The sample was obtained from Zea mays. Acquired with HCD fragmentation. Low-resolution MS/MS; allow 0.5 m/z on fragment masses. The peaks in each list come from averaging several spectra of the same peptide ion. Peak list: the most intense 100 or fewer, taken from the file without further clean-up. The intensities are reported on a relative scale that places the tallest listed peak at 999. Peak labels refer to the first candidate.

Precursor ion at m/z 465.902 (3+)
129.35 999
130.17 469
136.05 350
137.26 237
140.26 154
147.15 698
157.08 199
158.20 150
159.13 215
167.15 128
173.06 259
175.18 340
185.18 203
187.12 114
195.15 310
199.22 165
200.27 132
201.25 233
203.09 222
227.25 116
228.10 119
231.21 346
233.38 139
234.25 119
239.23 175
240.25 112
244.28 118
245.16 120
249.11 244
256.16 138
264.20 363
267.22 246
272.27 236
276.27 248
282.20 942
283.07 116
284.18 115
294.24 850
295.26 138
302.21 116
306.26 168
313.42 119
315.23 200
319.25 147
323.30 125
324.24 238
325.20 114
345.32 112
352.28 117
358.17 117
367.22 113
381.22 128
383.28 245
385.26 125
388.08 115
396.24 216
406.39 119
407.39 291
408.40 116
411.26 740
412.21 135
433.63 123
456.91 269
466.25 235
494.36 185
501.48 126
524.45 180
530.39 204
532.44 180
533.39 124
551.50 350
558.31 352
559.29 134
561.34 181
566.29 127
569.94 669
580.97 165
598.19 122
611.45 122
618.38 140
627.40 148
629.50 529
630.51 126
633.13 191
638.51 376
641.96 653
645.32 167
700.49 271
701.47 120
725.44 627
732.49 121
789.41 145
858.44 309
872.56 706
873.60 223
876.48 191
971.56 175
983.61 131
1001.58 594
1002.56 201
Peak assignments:
  147.15 y1
  201.25 b2
  276.27 y2-H2O or y5^2
  294.24 y2
  407.39 y3
  494.36 y4
  501.48 y9^2
  551.50 y5
  569.94 y10^2
  638.51 y6
  641.96 y12^2
  725.44 y7
  872.56 y8
  873.60 y8 iso1
  1001.58 y9
  1002.56 y9 iso1
Putative peptide: ISGHEFSSGSLFK
Assignment confidence: 99%
Modifications: none | Formula: C63H94N16O20 | Calculated mass: 1394.6830 Da | Cleavages seen: 12 of 12 | Order not shown by the fragments: none